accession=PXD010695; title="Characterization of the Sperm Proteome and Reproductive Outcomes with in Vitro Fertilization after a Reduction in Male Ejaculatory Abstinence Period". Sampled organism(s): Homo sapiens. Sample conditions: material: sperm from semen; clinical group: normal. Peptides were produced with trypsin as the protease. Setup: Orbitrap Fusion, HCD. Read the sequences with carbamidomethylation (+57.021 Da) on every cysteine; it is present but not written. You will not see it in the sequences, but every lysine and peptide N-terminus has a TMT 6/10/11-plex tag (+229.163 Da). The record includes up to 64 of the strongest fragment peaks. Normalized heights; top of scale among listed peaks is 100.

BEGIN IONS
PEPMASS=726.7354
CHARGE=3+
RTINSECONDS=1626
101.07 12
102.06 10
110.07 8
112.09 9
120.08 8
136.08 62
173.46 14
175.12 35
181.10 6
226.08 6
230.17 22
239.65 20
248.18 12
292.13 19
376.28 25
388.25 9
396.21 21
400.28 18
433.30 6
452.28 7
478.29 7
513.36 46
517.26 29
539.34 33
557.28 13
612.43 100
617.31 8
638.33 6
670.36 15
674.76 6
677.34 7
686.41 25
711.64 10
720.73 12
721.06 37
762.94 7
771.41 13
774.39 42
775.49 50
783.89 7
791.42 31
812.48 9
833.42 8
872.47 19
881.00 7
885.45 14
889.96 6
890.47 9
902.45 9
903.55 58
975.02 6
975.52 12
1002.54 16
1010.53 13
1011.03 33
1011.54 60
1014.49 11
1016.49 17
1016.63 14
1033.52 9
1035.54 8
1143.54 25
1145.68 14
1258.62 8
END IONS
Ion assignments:
- 175.12: y1+
- 478.29: y3+
- 239.65: y3++
- 791.42: y6+
- 396.21: y6++
- 1033.52: y8+
- 517.26: y8++
- 638.33: y10++
- 783.89: y12++
- 833.42: y13++
- 889.96: y14++
- 400.28: b2+
- 513.36: b3+
- 612.43: b4+
- 775.49: b5+
- 903.55: b6+
- 1016.63: b7+
- 1145.68: b8+
- 1002.54: b15++
- 677.34: y5-NH3+
- 774.39: y6-NH3+
- 902.45: y7-NH3+
- 1016.49: y8-NH3+
- 1258.62: y10-NH3+
- 720.73: parent-H2O+++
- 721.06: parent-NH3+++
- 292.13: internal-YQ
- 617.31: internal-PSEFR
- 101.07: Q immonium
- 102.06: E immonium
- 112.09: R-NH3 immonium
- 120.08: F immonium
- 136.08: Y immonium
- 230.17: whole tag
- 890.47: y14++ isotope
ID: GLIVYQLENQPSEFRR
Confidence in the match: confident, 99%
Elemental formula: C95[13C]4H157N26[15N]O28
Calculated mass: 2177.1796 Da
Precursor mass error: +2.2 ppm
Intensity explained: 65%
Bond coverage: 10 of 15
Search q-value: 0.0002
Taxon: Homo sapiens
Neutral mass: 2177.184 Da
Residues whose order the peaks leave open: G1-L2, N9-Q10, P11-E13, F14-R15